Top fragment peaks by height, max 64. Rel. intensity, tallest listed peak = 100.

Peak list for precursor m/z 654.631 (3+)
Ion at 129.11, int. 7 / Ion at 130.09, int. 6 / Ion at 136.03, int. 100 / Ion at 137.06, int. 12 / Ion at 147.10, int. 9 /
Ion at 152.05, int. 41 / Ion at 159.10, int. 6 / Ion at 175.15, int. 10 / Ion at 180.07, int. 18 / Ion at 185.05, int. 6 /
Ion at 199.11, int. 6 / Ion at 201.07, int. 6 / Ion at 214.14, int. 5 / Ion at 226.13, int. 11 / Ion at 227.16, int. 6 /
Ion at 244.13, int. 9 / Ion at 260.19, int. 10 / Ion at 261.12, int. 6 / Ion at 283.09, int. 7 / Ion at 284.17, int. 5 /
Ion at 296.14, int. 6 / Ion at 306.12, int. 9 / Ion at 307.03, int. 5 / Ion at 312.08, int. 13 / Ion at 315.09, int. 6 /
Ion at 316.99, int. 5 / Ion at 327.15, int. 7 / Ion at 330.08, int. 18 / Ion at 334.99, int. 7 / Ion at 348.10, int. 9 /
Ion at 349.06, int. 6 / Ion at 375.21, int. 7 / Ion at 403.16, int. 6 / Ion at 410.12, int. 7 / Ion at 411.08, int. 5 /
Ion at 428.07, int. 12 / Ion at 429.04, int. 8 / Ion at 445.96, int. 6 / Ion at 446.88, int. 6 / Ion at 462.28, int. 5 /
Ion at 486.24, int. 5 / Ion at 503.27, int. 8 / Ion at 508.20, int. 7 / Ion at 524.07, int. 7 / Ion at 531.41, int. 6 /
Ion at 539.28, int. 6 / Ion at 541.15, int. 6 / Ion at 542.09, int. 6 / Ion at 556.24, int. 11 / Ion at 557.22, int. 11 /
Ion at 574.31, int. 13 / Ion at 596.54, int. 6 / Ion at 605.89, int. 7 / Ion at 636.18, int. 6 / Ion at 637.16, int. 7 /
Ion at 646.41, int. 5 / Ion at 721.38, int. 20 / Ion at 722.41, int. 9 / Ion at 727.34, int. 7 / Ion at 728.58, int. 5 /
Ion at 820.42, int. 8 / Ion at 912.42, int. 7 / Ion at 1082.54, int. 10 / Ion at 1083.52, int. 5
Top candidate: DKSDS(ph)ETEGLVFAQDLK [0.50] / DKS(ph)DSETEGLVFAQDLK [0.25] / DKSDSET(ph)EGLVFAQDLK [0.20]
The doubt is over which residue is modified.
Protein match: Band 4.1-like protein 1 (Epb41l1, Q9Z2H5) | Protein positions: 646-662 | Observed mass: 1960.871 Da
Peak labels (best match): 721.38 [y6], 574.31 [y5], 428.07 [b4-H2O], 556.24 [y5-H2O], 226.13 [b2-H2O], 260.19 [y2], 244.13 [b2], 722.41 [y6 13C], 147.10 [y1], 503.27 [y4], 820.42 [y7], 129.11 [y1-H2O], 375.21 [y3], 486.24 [y4-NH3]

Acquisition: The sample under study is from Mus musculus. Mass spectrometer: Orbitrap Fusion Lumos. Fragment tolerance: 0.5 m/z.